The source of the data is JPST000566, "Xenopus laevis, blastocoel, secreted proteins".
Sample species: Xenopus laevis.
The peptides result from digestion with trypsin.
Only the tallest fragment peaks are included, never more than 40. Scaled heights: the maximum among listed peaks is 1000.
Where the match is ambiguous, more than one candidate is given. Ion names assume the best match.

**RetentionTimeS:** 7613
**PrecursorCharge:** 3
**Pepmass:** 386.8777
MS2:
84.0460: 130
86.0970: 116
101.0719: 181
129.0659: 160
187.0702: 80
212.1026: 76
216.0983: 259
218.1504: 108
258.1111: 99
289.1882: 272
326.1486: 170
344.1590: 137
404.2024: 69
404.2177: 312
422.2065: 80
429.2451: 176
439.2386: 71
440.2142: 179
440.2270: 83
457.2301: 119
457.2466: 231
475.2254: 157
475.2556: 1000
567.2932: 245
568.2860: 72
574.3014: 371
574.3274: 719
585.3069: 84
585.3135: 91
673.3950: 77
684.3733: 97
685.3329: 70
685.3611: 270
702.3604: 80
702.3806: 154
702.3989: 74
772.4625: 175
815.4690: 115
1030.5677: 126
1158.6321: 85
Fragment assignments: y2+ +AK at 218.15, y3+ +A at 289.19, y4+ +D at 404.22, y5+ +A at 475.26, y6+ +V at 574.33, y7+ +Q at 702.38, y8+ +I at 815.47, y10+ +TN at 1030.57, b2+ +GA at 129.07, b4+ +TN at 344.16, b5+ +I at 457.25, b6+ +Q at 585.31, b7+ +V at 684.37, y7-NH3+ at 685.36, b3-H2O+ at 212.10, b4-H2O+ at 326.15, b5-H2O+ at 439.24, b5-NH3+ at 440.21, b6-H2O+ at 567.29, b6-NH3+ at 568.29, a2+ at 101.07, a5+ at 429.25, parent+ at 1158.63, int. AD at 187.07, int. TN at 216.10, int. ADA at 258.11, imm Q-NH3 at 84.05, imm L/I at 86.10
Assignment: GATNIQVADAAK, 99%
Modified residues: none
Formula: C48H83N15O18
Explained intensity: 80%
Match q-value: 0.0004
Protein: LOC398743 protein (upk3a.L, Q75W53)
Location: 64-75
Organism: Xenopus laevis
Neutral mass: 1157.611 Da
Order not fixed by the main ion series: G1-A2, T3-N4, A11-K12